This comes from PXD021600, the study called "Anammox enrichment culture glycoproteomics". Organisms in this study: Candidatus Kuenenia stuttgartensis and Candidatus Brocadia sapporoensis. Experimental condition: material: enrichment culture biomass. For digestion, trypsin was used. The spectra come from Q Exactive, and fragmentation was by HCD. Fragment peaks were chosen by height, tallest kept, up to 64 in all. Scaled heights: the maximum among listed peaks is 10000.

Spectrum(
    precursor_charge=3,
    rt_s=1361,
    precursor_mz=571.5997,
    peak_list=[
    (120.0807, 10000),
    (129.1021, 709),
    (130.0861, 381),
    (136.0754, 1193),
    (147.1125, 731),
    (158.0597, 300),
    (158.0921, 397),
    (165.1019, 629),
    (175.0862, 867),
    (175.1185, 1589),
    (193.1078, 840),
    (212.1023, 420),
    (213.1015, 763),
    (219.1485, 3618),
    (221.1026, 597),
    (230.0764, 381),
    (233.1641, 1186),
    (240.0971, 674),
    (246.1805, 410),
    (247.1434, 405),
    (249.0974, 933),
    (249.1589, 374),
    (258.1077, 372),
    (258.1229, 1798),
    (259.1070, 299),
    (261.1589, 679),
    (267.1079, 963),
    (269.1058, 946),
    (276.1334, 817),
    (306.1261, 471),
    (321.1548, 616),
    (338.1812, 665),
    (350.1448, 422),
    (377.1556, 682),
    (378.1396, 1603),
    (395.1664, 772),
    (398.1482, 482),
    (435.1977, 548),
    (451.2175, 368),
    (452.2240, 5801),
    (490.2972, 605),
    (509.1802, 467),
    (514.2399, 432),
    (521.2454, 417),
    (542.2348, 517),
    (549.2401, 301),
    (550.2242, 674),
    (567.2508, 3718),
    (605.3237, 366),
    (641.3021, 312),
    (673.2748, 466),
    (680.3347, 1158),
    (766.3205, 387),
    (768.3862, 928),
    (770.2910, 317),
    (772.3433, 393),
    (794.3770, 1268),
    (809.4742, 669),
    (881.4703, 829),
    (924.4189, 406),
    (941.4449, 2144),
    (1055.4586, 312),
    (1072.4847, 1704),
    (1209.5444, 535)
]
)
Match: VFQEHMFNLN(deam)NYR (99%)
Chemical formula: C77H109N21O22S | Error: -0.2 ppm | Matched intensity: 70% | Bonds covered: 10 of 12 | Organism: Kuenenia stuttgartiensis | Precursor neutral mass: 1711.777 Da | Order taken from the database: V1-F2, Q3-E4
Marked peaks: 175.1185 y(1)+, 338.1812 y(2)+, 452.2240 y(3)+, 567.2508 y(4)+, 680.3347 y(5)+, 794.3770 y(6)+, 941.4449 y(7)+, 1072.4847 y(8)+, 1209.5444 y(9)+, 247.1434 b(2)+, 641.3021 b(5)+, 321.1548 b(5)++, 772.3433 b(6)+, 158.0921 y(1)-NH3+, 435.1977 y(3)-NH3+, 549.2401 y(4)-H2O+, 550.2242 y(4)-NH3+, 924.4189 y(7)-NH3+, 1055.4586 y(8)-NH3+, 219.1485 a(2)+, 230.0764 int. N(deam)N, 240.0971 int. QE-H2O, 249.0974 int. EH-H2O, 258.1077 int. QE, 267.1079 int. EH, 269.1058 int. HM, 276.1334 int. FQ, 377.1556 int. QEH-H2O, 395.1664 int. QEH, 398.1482 int. EHM, 542.2348 int. FQEH, 120.0807 F immonium, 136.0754 Y immonium